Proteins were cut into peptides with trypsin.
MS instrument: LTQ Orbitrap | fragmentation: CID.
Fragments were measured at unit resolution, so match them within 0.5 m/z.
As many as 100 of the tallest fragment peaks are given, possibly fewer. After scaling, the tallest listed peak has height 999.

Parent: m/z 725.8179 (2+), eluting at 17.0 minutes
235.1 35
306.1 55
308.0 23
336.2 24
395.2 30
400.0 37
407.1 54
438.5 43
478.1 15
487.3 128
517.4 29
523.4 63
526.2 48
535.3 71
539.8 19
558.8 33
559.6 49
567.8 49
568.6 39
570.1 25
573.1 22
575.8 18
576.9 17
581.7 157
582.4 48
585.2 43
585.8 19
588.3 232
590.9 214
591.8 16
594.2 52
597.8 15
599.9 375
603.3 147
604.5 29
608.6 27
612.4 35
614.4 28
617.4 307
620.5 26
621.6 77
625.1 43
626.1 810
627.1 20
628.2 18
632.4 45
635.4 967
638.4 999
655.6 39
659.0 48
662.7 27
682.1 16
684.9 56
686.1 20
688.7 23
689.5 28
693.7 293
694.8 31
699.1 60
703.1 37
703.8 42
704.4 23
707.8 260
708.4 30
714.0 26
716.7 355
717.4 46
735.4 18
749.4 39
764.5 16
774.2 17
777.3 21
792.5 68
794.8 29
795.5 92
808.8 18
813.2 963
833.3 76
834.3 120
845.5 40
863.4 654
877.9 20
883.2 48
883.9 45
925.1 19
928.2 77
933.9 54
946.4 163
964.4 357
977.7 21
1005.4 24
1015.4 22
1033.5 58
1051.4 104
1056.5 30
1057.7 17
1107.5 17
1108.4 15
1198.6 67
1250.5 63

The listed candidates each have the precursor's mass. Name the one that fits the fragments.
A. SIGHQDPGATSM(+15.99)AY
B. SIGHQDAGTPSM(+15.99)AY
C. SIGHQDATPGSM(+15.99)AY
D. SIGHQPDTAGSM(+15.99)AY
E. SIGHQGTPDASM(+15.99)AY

A
Series b and y, matched ions: 23 for A, 18 for B, 17 for C, 18 for D and 15 for E.

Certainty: very strong, 99%
Peaks accounted for: {"b6": 638.4, "b13^2": 635.4, "y8": 813.2, "y12^2": 626.1, "b9": 863.4, "b12^2": 599.9, "b10": 964.4, "y5": 588.3, "b12-18^2": 590.9, "b10-18": 946.4, "y4": 487.3, "b11": 1051.4, "y8-18": 795.5, "b8": 792.5, "b12": 1198.6, "b5": 523.4, "y12": 1250.5, "b11-18": 1033.5, "b9-18": 845.5, "b4": 395.2, "y10": 1056.5, "b7": 735.4}